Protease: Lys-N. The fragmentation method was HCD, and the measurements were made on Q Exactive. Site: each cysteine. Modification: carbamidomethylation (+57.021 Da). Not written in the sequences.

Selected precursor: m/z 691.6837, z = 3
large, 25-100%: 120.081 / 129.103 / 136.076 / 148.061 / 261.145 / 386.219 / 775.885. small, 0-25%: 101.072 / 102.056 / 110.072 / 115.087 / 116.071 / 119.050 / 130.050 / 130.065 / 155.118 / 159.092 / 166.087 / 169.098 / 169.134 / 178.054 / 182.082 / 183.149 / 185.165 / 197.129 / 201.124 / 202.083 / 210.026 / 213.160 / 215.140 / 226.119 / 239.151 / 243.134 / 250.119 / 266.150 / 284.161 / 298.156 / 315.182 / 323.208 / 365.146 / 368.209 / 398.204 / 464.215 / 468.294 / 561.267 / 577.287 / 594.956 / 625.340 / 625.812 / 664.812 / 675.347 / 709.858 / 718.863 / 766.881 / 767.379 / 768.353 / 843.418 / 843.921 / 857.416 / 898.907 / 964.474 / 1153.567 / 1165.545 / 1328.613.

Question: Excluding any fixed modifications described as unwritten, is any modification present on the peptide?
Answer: No, none to report.

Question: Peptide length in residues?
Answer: It contains 19 residues.

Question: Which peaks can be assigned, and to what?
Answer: 102.056 [imm. E]; 130.050 [y1-H2O]; 136.076 [imm. Y]; 148.061 [y1]; 159.092 [imm. W]; 169.098 [int. AP]; 169.134 [int. PV-CO]; 185.165 [int. VL-CO]; 197.129 [int. PV]; 202.083 [int. SN]; 213.160 [int. VL]; 243.134 [y2-H2O]; 261.145 [y2]; 266.150 [int. APP]; 284.161 [int. PVS]; 298.156 [b2-NH3]; 315.182 [b2]; 323.208 [int. PPK]; 365.146 [int. SNY]; 368.209 [b3-H2O]; 386.219 [b3]; 398.204 [int. PVSN]; 464.215 [int. VSNY]; 561.267 [int. PVSNY]; 577.287 [b11++]; 625.812 [b12++]; 675.347 [b13++]; 709.858 [b14-H2O++]; 718.863 [b14++]; 766.881 [b15-H2O++]; 767.379 [b15-NH3++]; 775.885 [b15++]; 857.416 [b16++]; 1153.567 [b11]

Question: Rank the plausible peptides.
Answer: KWAPPKSDGGEPVSNYVLE - almost certain, 99%

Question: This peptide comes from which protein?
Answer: non-specific serine/threonine protein kinase (A0A1I8G1T6), residues 1608 to 1626; number of other genes with the same peptide: 4.